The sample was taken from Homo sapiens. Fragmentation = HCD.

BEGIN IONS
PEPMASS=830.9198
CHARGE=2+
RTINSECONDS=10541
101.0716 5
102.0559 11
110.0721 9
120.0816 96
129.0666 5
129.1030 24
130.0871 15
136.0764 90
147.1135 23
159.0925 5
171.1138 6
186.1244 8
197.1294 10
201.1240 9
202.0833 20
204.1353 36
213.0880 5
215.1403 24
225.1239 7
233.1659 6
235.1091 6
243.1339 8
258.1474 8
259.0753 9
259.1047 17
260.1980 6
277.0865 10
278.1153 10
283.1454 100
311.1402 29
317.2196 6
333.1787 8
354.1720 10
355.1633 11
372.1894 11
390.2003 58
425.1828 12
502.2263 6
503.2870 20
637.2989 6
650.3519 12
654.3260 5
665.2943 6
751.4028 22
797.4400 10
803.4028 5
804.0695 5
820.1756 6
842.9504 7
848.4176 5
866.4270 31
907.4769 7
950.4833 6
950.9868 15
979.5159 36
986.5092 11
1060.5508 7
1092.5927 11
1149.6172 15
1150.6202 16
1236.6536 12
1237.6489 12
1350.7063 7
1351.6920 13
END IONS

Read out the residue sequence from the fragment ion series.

The precursor m/z of 830.9198 at charge 2+ translates to a neutral mass of 1659.825 Da.

In the y series, reading runs from the C-terminus and begins at water plus a proton (19.018):
y1 147.1135: +128.0957 = K
y2 204.1353: +57.0218 = G
y3 333.1787: +129.0434 = E
y4 390.2003: +57.0216 = G
y5 503.2870: +113.0867 = L/I
y6 650.3519: +147.0649 = F
y7 751.4028: +101.0509 = T
y8 866.4270: +115.0242 = D
y9 979.5159: +113.0889 = L/I
y10 1092.5927: +113.0768 = L/I
y11 1149.6172: +57.0245 = G
y12 1236.6536: +87.0364 = S
y13 1350.7063: +114.0527 = N
MH+ exceeds the last y ion by 310.13, corresponding to possibly F + Y

b ions read from the N-terminal end; the starting point is a proton (1.007):
b2 311.1402: +310.1329 = possibly F + Y
b3 425.1828: +114.0426 = N

Combined: [310.1329]NSGLLDTFLGEGK. These steps give only the mass of each gap. Each L may be isoleucine.

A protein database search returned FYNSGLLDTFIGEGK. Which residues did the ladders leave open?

FY accounts for the 310.1329 gap (calc. 310.132).
Calculated mass 1659.814 Da; observed 1659.825 Da.

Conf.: near certain
Peak annotations:
m/z 102.06: imm(E)
m/z 120.08: imm(F)
m/z 129.10: y1-H2O+
m/z 130.09: y1-NH3+
m/z 136.08: imm(Y)
m/z 147.11: y1+
m/z 171.11: internal-GL
m/z 186.12: y2-H2O+
m/z 202.08: internal-NS
m/z 204.14: y2+
m/z 258.15: internal-SGL
m/z 259.10: internal-NSG
m/z 278.12: internal-YN
m/z 283.15: a2+
m/z 311.14: b2+
m/z 333.18: y3+
m/z 372.19: y4-H2O+
m/z 390.20: y4+
m/z 425.18: b3+
m/z 503.29: y5+
m/z 650.35: y6+
m/z 665.29: b6-NH3+
m/z 751.40: y7+
m/z 848.42: y8-H2O+
m/z 866.43: y8+
m/z 979.52: y9+
m/z 1092.59: y10+
m/z 1149.62: y11+
m/z 1150.62: y11+ isotope
m/z 1236.65: y12+
m/z 1237.65: y12+ isotope
m/z 1350.71: y13+